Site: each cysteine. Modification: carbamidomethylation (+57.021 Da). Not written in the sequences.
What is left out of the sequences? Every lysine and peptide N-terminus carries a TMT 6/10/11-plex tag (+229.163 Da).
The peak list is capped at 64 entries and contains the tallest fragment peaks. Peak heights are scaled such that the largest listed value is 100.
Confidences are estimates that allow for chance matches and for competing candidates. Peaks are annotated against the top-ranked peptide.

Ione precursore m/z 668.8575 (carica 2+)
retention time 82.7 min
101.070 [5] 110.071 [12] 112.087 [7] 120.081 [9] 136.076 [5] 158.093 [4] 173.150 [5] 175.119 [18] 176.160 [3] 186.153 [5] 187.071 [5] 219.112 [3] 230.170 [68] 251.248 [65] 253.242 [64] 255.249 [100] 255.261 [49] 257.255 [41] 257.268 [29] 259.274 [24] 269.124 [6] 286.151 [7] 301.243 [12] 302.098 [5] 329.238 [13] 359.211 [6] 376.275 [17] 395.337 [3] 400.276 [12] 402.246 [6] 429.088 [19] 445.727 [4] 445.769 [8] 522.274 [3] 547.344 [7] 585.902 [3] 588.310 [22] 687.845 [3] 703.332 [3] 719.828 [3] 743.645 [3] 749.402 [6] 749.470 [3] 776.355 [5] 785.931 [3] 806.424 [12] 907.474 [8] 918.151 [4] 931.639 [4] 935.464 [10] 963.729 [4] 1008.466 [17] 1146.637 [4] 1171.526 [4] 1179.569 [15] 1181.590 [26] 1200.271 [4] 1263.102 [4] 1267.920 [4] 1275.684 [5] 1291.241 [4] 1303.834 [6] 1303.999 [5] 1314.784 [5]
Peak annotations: 175.119 -> y1 +R, 402.246 -> y3 +VQ, 588.310 -> y5 +GE, 703.332 -> y6 +D, 1008.466 -> y9 +AFS, 329.238 -> b1 +V, 400.276 -> b2 +A, 547.344 -> b3 +F, 749.402 -> b5 +SD, 806.424 -> b6 +G, 935.464 -> b7 +E, 158.093 -> y1-NH3, 286.151 -> y2-NH3, 301.243 -> a1, 907.474 -> a7, 101.070 -> Q immonium, 112.087 -> R-NH3 immonium, 120.081 -> F immonium, 230.170 -> whole tag
Call: VAFSDGEVQR
P(correct): 99%
Modifications: only the fixed ones
Matched intensity: 29%
Cleavages seen: 8 of 9
Precursor neutral mass: 1335.700 Da

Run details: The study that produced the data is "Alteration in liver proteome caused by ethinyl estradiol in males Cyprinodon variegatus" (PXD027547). The material is from Cyprinodon variegatus. Experimental condition: run type: fraction series; material: liver; sex: male; TMT mix: 5 ethinyl estradiol 100 ng/L pools and 5 solvent control (DMSO) pools; time: 7 days exposure. Protease used: trypsin. Instrument of acquisition: LTQ Orbitrap Elite.